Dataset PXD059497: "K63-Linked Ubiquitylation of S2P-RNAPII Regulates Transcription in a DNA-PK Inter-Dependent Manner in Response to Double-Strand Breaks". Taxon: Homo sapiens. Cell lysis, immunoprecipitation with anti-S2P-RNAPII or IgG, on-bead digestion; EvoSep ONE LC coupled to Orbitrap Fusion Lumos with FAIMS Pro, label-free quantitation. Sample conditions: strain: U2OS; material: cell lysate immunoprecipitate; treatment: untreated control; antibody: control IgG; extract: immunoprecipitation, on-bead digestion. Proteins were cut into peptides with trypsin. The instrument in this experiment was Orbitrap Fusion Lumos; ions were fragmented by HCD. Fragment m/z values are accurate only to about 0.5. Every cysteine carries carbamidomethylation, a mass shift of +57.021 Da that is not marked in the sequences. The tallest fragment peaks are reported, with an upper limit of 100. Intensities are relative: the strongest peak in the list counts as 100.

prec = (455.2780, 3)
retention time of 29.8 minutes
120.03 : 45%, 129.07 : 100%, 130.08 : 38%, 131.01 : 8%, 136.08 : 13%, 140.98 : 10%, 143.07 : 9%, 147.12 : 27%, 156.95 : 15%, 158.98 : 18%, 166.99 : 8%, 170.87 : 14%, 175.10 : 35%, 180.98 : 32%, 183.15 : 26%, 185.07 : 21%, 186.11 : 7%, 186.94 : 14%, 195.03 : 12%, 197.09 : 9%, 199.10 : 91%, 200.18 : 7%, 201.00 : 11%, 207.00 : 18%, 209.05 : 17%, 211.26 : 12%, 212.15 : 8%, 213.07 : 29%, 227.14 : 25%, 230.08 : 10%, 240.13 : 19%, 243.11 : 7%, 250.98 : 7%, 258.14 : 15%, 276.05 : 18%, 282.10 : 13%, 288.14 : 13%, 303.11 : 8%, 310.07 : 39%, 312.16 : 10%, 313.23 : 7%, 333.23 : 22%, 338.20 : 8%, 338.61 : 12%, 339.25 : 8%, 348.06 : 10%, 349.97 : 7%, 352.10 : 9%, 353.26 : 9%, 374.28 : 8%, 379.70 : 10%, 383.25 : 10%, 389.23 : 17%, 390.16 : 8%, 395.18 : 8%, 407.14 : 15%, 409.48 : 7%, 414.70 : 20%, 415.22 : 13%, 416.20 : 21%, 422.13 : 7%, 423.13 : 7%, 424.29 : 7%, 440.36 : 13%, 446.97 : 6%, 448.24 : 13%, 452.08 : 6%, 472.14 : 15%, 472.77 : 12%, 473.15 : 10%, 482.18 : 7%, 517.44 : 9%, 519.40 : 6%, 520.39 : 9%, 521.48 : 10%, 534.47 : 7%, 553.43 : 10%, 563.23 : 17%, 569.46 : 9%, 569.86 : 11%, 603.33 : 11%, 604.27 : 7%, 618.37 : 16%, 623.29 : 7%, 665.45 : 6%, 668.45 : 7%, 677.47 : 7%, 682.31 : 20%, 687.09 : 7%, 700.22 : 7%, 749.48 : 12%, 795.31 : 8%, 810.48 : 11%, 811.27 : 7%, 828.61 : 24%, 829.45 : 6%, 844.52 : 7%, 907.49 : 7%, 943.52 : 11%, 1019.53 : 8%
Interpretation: IIPPDPITKIEK
Confidence in the match: 99%
Formula: C64H110N14O18
Calculated mass: 1362.8123 Da
Precursor mass error: -0.1 ppm
Explained intensity: 30%
Bonds covered: 8 of 11
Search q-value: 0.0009
Source protein: Mediator of RNA polymerase II transcription subunit 14 (MED14, O60244)
Location: 177-188
Species: Homo sapiens
Observed mass: 1362.812 Da
Order not shown by the fragments: P6-I7
Identified fragments: 129.07 (y1-H2O), 147.12 (y1), 199.10 (a2), 227.14 (b2), 258.14 (y2-H2O), 276.05 (y2), 310.07 (y5++), 389.23 (y3), 414.70 (y7++), 472.77 (y8++), 517.44 (y4), 569.46 (y10++), 618.37 (y5), 828.61 (y7), 943.52 (y8)